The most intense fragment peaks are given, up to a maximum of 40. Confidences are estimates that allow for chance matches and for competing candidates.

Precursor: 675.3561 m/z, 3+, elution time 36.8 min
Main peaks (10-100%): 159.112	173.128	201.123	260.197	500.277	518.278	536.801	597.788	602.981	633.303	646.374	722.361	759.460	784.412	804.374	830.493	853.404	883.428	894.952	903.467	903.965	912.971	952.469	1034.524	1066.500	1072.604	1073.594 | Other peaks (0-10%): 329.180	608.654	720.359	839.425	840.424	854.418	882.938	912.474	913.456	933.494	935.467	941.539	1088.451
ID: TVQQHQMVNQALKEEIK
Estimated confidence: 99%
Modified residues: none
Monoisotopic mass: 2023.0521 Da
Precursor mass error: -2.8 ppm
Intensity explained: 75%
Cleavages seen: 12 of 16
Protein match: BolA-like protein 3 (BOLA3, Q53S33)
Precursor neutral mass: 2023.046 Da
Order not fixed by the main ion series: T1-V2, H5-Q6, I16-K17
Peaks accounted for:
a2: 173.128
b2: 201.123
y2: 260.197
b3: 329.180
y4-18: 500.277
y4: 518.278
y9(2+): 536.801
b10(2+): 597.788
y15(3+): 608.654
b11(2+): 633.303
y5: 646.374
b6: 722.361
y6: 759.460
y13(2+): 784.412
y7: 830.493
y14-18(2+): 839.425
b7: 853.404
b15(2+): 882.938
y15-18(2+): 903.467
y15-17(2+): 903.965
y15(2+): 912.474
y15(2+)+i: 912.971
y8-17: 941.539
b8: 952.469
b9: 1066.500
y9: 1072.604

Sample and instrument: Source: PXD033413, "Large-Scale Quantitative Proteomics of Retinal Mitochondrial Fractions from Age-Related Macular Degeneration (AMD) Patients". Sampled organism(s): Homo sapiens. Experimental condition: material: retinal pigment epithelium, organelle-enriched fraction; clinical group: no AMD (Minnesota Grading System stage 1). Enzyme used for proteolysis: trypsin. Which instrument? Orbitrap Fusion Lumos.